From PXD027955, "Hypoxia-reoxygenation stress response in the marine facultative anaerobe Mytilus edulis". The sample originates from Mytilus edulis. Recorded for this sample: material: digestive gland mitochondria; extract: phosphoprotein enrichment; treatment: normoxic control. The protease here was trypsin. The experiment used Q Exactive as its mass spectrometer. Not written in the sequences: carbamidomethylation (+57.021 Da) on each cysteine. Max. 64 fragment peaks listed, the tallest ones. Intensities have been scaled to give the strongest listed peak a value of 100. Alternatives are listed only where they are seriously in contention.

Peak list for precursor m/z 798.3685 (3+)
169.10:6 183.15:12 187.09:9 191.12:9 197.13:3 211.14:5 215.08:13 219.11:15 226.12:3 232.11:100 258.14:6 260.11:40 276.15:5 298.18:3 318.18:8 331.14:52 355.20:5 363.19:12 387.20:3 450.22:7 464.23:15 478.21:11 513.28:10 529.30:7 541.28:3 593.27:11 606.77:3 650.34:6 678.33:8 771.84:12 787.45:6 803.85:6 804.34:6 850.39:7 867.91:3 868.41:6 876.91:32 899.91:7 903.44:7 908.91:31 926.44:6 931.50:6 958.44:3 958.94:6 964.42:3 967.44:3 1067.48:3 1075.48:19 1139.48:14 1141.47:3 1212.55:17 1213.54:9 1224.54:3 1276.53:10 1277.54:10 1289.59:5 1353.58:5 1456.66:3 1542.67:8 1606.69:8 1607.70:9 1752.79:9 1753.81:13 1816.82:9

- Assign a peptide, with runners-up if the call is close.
  - CVAFVPISGWHGDNM[+15.9949]IETSEK, confident

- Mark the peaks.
  232.11 → a2
331.14 → b3
260.11 → b2
876.91 → y16-64(2+)
908.91 → y16(2+)
1075.48 → y10-64
1212.55 → y11-64
464.23 → y4
219.11 → internal-AF
1139.48 → y10
363.19 → y3
771.84 → y14-64(2+)
183.15 → internal-PI-28
593.27 → y5
478.21 → b4
1277.54 → y11 isotope
1276.53 → y11
1607.70 → y14 isotope
191.12 → internal-AF-28
1816.82 → y16
1542.67 → y14-64
1606.69 → y14
678.33 → internal-PISGWH
318.18 → internal-VAF
450.22 → a4
899.91 → y16-18(2+)
903.44 → y8-64
803.85 → y14(2+)
258.14 → y2-18
926.44 → y17-64(2+)
958.94 → y17(2+) isotope
355.20 → internal-PISG
276.15 → y2
211.14 → internal-PI
197.13 → internal-VP
541.28 → internal-PISGW
967.44 → y8
1067.48 → y19(2+)
958.44 → y17(2+)
298.18 → internal-PIS

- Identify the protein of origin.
  Elongation factor 1-alpha (D9IWS1), residues 187 to 207; the same sequence is also encoded elsewhere (other genes: 6).